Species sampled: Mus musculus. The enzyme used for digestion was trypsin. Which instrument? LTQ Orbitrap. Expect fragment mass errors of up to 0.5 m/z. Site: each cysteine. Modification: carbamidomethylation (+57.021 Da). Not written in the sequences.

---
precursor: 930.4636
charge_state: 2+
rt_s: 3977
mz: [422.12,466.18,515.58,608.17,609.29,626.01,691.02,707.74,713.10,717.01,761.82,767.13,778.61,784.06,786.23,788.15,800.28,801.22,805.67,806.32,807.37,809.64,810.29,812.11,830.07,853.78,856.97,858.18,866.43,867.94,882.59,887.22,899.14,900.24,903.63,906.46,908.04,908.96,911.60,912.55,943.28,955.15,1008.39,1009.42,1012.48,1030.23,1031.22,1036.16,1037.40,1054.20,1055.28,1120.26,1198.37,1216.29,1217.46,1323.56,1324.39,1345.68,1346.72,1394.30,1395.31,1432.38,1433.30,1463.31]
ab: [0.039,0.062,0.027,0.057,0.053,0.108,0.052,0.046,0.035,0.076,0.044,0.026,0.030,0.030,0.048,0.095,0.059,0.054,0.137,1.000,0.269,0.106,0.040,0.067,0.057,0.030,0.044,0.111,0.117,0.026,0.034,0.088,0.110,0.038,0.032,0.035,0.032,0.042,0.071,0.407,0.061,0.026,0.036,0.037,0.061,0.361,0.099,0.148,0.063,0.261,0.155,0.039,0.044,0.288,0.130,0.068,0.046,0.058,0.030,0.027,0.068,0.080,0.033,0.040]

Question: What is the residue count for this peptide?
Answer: Number of residues: 17.

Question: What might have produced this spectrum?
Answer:
#1 AGIWSEWSHPTAASTPR(+6), 99%

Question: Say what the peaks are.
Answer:
806.32: y8
1030.23: y10
1216.29: y11
807.37: y8 isotope
1054.20: b9
1055.28: b9 isotope
1036.16: b9-H2O
1217.46: y11 isotope
866.43: y15 2+
899.14: b8-H2O
626.01: b6-H2O
809.64: y14 2+
1031.22: y10 isotope
788.15: y8-H2O
1432.38: y13
1323.56: b12
812.11: b7-H2O
466.18: y4
943.28: y9
830.07: b7
608.17: y6
1324.39: b12 isotope
1198.37: y11-H2O
1463.31: b14-H2O
900.24: b8-H2O isotope
1433.30: y13 isotope
1394.30: b13
515.58: y10 2+

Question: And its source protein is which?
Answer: Cytokine receptor-like factor 1 (Crlf1, Q9JM58), residues 327 to 343.

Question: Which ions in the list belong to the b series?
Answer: b7, b9, b12 and b13.

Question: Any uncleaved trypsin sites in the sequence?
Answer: Count: 0.